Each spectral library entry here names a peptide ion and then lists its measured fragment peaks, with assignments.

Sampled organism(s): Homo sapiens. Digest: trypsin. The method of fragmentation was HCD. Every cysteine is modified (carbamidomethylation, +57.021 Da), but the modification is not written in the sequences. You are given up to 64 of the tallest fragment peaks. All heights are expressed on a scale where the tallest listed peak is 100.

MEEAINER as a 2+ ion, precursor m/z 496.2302
122.06=4.4 129.07=5.1
129.10=5.3 136.08=36.7
140.07=5.1 164.03=6.0
170.06=9.7 175.12=29.2[y1+]
181.06=12.8 188.07=39.0
190.07=4.5 199.07=5.4
201.09=6.8 216.10=20.8
233.10=65.1[a2+] 235.09=7.9
240.10=8.6 241.08=4.7
244.09=5.6 247.11=8.6
258.11=6.1 259.09=5.5
261.09=28.6[b2+] 263.09=6.6
265.12=13.4 293.11=9.9
304.16=5.6[y2+] 330.13=4.7[int EEA]
373.20=4.4 384.16=5.0
390.13=6.6[b3+] 401.18=11.7[y3-NH3+]
418.20=23.8[y3+] 421.17=12.6
429.74=4.5 484.77=5.8
485.26=11.8 528.29=4.3
531.29=17.0[y4+] 532.29=17.4
545.32=14.4 546.26=6.7
558.29=5.0 602.33=36.2[y5+]
603.33=48.0 617.30=11.2
657.34=4.4 674.36=23.0
713.36=6.8[y6-H2O+] 714.36=13.2
715.35=5.7 728.37=5.6
730.38=4.8 731.37=50.5[y6+]
732.37=100.0 745.39=46.7
842.40=5.3[y7-H2O+] 843.41=14.1
844.40=5.9 858.48=24.6
860.41=18.5[y7+] 861.41=63.2
969.51=7.6 986.53=10.1
Confidence: secure

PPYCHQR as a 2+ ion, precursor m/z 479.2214
110.07=13.8[Imm-H] 112.09=3.1[Imm-R-NH3]
113.07=2.4 116.07=2.5
120.08=11.4 126.05=8.3
129.10=7.9 133.04=4.4[Imm-C(cam)]
136.08=21.2[Imm-Y] 158.09=5.7[y1-NH3+]
159.09=2.4 167.12=4.3[a2+]
173.13=15.4 175.12=27.3[y1+]
195.11=3.2[b2+] 201.12=6.2
215.14=12.8 220.62=2.7
233.13=25.4[int PY-CO] 243.13=8.7
261.12=10.0[int PY] 266.13=2.1[int HQ]
286.15=4.2[y2-NH3+] 298.10=3.5[int CH]
300.64=4.9[y4++] 303.18=14.1[y2+]
372.17=2.6 382.17=8.0[y5++]
393.16=2.9 394.16=3.2
416.26=3.3 421.15=6.6[int PYC]
423.21=4.2[y3-NH3+] 430.70=51.6[y6++]
440.24=16.7[y3+] 461.16=2.2[int YCH]
471.22=2.4 473.28=9.2
530.22=3.2 535.35=2.6
558.22=3.4[int PYCH] 567.29=3.9
583.24=6.5[y4-NH3+] 586.37=7.2
600.27=49.1[y4+] 626.40=5.5
627.40=10.2 655.26=2.2[b5+]
672.31=2.5 686.27=5.3[int PYCHQ]
704.29=2.7 715.41=12.4
746.30=5.3[y5-NH3+] 755.41=3.9
756.45=4.1 763.33=61.2[y5+]
769.38=3.3 773.34=3.1
800.35=3.2 801.35=2.4
843.36=12.7[y6-NH3+] 844.43=3.7
845.34=6.6 860.38=100.0[y6+]
Confidence: secure

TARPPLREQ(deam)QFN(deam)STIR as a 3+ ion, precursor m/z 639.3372
112.09=9.6[Imm-R-NH3] 115.09=16.8
120.08=6.1[Imm-F] 129.10=14.8
130.09=13.7 136.08=7.0
145.10=20.8[a2+] 147.11=23.9
158.09=9.2[y1-NH3+] 173.09=15.2[b2+]
175.12=45.0[y1+] 199.18=62.2
211.12=6.4 227.18=12.5
258.11=6.1 258.15=15.3
276.15=10.1 301.20=6.5[a3+]
329.19=36.2[b3+] 347.19=13.8
447.27=6.2 476.28=56.1[y4+]
478.23=7.7 511.79=7.5
525.79=8.2[b9++] 529.94=12.2[y13+++]
576.30=8.0 589.83=7.8[b10++]
591.31=13.8[y5+] 606.29=6.0
624.66=55.4 633.33=8.4[precursor-H2O+++]
633.67=13.0[precursor-NH3+++] 636.38=7.0[b6+]
684.88=7.2 698.86=7.5
720.86=60.4[b12++] 738.37=17.1[y6+]
745.88=12.2[y12++] 755.84=7.6
764.39=8.5[b13++] 778.89=10.2
785.91=16.3[y13-NH3++] 792.89=11.0
794.41=100.0[y13++] 800.91=17.3
805.90=10.6[b14-H2O++] 812.35=20.5
814.90=15.6[b14++] 815.41=18.3[b14++ isotope]
844.36=10.8 849.42=6.3[y7-NH3+]
857.45=10.5 863.95=14.2[y14-NH3++]
864.44=13.4 866.44=16.0[y7+]
868.91=13.3 871.45=7.1[b15++]
899.46=9.7[y15-NH3++] 900.89=7.4
995.48=6.1[y8+] 1033.54=7.9[b9-NH3+]
1112.53=9.0 1124.52=6.6[y9+]
Confidence: secure